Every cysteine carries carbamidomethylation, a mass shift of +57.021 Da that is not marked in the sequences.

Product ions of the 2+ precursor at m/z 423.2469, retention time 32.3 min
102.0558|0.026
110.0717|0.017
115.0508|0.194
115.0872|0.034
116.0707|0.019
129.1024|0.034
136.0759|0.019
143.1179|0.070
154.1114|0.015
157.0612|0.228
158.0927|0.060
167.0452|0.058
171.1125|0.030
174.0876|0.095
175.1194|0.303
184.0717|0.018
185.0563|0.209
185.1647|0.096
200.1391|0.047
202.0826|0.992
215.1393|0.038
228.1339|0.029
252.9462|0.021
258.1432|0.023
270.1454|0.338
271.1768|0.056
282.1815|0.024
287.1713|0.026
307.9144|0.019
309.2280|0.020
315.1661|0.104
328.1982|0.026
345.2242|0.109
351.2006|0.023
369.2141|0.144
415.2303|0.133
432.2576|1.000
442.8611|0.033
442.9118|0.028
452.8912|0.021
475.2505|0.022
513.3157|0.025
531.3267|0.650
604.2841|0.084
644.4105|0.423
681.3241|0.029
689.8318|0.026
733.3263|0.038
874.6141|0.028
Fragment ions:
  143.1179 internal-GI-CO
  158.0927 y1-NH3
  171.1125 internal-GI
  174.0876 a2
  175.1194 y1
  184.0717 b2-H2O
  185.0563 b2-NH3
  200.1391 internal-NL-CO
  202.0826 b2
  228.1339 internal-NL
  258.1432 internal-SGI
  271.1768 y2-NH3
  287.1713 a3
  315.1661 b3
  328.1982 y3-NH3
  345.2242 y3
  415.2303 y4-NH3
  432.2576 y4
  513.3157 y5-H2O
  531.3267 y5
  644.4105 y6
Possible sequences:
1. SNLVSGIR, 0.99
Mods: none
Molecular formula: C35H64N12O12
Precursor error: +3.0 ppm
Bonds covered: 5 of 7
From protein: Xanthine/uracil/vitamin C permease (HMPREF9195_01870, A0AA87NPQ9)

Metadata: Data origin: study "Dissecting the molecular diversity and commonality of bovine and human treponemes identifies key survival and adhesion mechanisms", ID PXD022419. Experimental condition: material: cell pellet. The proteins underwent trypsin digestion. For these measurements the instrument was Q Exactive.